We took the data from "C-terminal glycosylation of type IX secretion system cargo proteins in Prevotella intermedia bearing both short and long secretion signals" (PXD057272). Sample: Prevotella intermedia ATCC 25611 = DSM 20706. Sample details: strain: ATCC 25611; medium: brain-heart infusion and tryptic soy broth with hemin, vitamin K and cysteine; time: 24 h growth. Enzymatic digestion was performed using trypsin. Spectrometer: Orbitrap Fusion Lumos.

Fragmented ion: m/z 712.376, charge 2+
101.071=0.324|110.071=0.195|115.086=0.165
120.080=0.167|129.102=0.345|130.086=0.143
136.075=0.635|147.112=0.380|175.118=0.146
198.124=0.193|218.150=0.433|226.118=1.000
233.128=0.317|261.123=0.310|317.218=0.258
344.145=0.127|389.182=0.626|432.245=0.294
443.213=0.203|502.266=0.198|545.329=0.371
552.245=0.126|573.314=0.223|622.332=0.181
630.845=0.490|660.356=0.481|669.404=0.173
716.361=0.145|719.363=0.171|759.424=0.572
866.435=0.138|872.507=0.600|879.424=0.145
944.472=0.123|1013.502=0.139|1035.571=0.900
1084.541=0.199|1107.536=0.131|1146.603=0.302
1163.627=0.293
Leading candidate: YPQYLVDIDVAK 99%
Monoisotopic mass: 1422.7395 Da
Matched intensity: 87%
Bond coverage: 11 of 11
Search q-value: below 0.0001
Observed mass: 1422.737 Da
Residues the ladder does not order: none
Peak annotations: 147.112 is y1 | 218.150 is y2 | 317.218 is y3 | 432.245 is y4 | 545.329 is y5 | 660.356 is y6 | 759.424 is y7 | 872.507 is y8 | 1035.571 is y9 | 1163.627 is y10 | 630.845 is y11++ | 261.123 is b2 | 389.182 is b3 | 552.245 is b4 | 879.424 is b7 | 1107.536 is b9 | 129.102 is y1-H2O | 130.086 is y1-NH3 | 1146.603 is y10-NH3 | 573.314 is y10-H2O++ | 622.332 is y11-NH3++ | 233.128 is a2 | 198.124 is internal PQ-CO | 226.118 is internal PQ | 344.145 is internal DID | 443.213 is internal VDID | 502.266 is internal PQYL | 716.361 is internal PQYLVD | 101.071 is Imm-Q | 136.075 is Imm-Y